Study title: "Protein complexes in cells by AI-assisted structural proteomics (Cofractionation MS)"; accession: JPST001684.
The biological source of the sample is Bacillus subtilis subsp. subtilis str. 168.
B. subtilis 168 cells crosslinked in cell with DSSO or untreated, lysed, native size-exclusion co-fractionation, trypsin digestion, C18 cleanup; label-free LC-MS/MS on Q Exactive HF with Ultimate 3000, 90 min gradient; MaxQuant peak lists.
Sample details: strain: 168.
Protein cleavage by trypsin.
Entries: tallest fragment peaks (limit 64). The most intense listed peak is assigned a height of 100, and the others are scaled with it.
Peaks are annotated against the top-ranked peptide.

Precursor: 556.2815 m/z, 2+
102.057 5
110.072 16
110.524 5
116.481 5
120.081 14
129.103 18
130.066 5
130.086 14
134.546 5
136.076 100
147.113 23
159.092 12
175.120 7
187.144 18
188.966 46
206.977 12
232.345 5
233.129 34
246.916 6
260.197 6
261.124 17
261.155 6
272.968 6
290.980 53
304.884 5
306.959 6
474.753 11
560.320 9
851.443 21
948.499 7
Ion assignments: [(129.103, "y1-H2O"), (130.086, "y1-NH3"), (136.076, "Imm-Y"), (147.113, "y1"), (159.092, "Imm-W"), (233.129, "a2"), (260.197, "y2"), (261.124, "b2"), (474.753, "y7++"), (560.320, "y4"), (851.443, "y6"), (948.499, "y7")]
Peptide call: YPYQNWLK
Conf.: 0.99
Modified residues: none
Chemical formula: C55H74N12O13
Calculated mass: 1110.5498 Da
Precursor error: -1.2 ppm
Bond coverage: 5 of 7
Protein match: Probable siderophore transport system ATP-binding protein YusV (yusV, O32188)
Position in protein: 105-112
Observed mass: 1110.548 Da